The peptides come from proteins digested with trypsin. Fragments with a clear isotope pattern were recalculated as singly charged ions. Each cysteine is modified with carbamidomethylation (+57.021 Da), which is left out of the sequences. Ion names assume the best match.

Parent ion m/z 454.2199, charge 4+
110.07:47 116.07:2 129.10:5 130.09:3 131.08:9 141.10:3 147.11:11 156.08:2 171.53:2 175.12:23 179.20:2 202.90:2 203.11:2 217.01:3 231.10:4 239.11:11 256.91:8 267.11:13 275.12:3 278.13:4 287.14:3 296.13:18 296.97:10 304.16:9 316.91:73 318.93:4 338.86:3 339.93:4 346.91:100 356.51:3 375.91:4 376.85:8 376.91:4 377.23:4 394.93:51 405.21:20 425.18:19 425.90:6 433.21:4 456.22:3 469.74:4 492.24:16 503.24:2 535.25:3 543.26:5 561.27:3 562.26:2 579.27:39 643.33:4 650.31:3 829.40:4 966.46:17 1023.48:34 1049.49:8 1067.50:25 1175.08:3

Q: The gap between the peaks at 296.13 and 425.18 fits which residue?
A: The separation is 129.05, consistent with glutamate (E) at residue mass 129.04.

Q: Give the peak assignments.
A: {"Imm-H": 110.07, "y5": 579.27, "b10": 1067.50, "y1": 175.12, "y3": 405.21, "b4": 425.18, "b3": 296.13, "b9": 966.46, "y4": 492.24, "int(HE)": 267.11, "int(HT)": 239.11, "y2": 304.16, "a2": 131.08, "b10-H2O": 1049.49, "int(TE)": 231.10, "b3-H2O": 278.13, "int(PGLHHT)": 643.33, "b8": 829.40, "int(HH)": 275.12, "y2-NH3": 287.14, "b10³⁺": 356.51, "y5-H2O": 561.27, "y6": 650.31, "y3²⁺": 203.11}

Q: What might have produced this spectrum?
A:
* SAHEPGLHHTPASSTER, probability 99%